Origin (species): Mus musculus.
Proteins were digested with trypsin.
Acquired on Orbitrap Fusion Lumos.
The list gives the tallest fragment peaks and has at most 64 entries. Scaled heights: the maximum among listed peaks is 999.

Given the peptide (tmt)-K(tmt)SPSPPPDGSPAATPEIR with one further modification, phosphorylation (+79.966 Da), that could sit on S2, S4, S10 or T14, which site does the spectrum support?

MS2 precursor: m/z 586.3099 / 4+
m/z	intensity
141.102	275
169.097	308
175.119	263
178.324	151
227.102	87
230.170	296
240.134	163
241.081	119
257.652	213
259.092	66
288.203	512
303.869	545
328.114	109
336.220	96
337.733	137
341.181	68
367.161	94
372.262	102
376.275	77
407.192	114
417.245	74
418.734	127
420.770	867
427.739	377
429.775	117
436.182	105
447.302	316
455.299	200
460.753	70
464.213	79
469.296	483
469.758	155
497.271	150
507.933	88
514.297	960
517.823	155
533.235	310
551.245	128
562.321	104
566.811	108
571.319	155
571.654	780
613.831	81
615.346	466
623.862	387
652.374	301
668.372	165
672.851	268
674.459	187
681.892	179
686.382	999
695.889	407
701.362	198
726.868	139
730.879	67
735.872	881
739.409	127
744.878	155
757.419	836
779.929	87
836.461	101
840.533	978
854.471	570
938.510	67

It is on S4, making the peptide (tmt)-K(tmt)SPS(ph)PPPDGSPAATPEIR. S4 fits b2 2+ at 337.733 and b2 at 674.459; the alternative, S2, fails to. When tested against b4 2+ at 469.758, b8 2+ at 672.851 and b9 2+ at 701.362, the placement at S4 holds and the placement at S10 does not. S4 fits y6 at 686.382, y7 at 757.419 and y8 at 854.471; the alternative, T14, fails to.

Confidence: secure, 98%
Fragment assignments:
ion	m/z
y1	175.119
y2	288.203
y3	417.245
y4	514.297
y4 2+	257.652
y5	615.346
y6	686.382
y7	757.419
y8	854.471
y8 2+	427.739
b2	674.459
b2 2+	337.733
b4	938.510
b4 2+	469.758
b6 2+	566.811
b8 2+	672.851
b9 2+	701.362
b10 2+	744.878
y4-NH3	497.271
y6-H2O	668.372
y7-H2O	739.409
y8-H2O	836.461
y8-H2O 2+	418.734
b4-H3PO4	840.533
b4-H3PO4 2+	420.770
b4-H2O 2+	460.753
b5-H3PO4 2+	469.296
b6-H3PO4 2+	517.823
b8-H3PO4 2+	623.862
b9-H3PO4 2+	652.374
b10-H3PO4 2+	695.889
b10-H2O 2+	735.872
b12-H3PO4 2+	779.929
int PA-CO	141.102
int PA	169.097
int PE	227.102
int PAA	240.134
int PAAT	341.181
int PPDG	367.161
int PPPD	407.192
int PPPDG	464.213
int PPPDGS	551.245
tag ion	230.170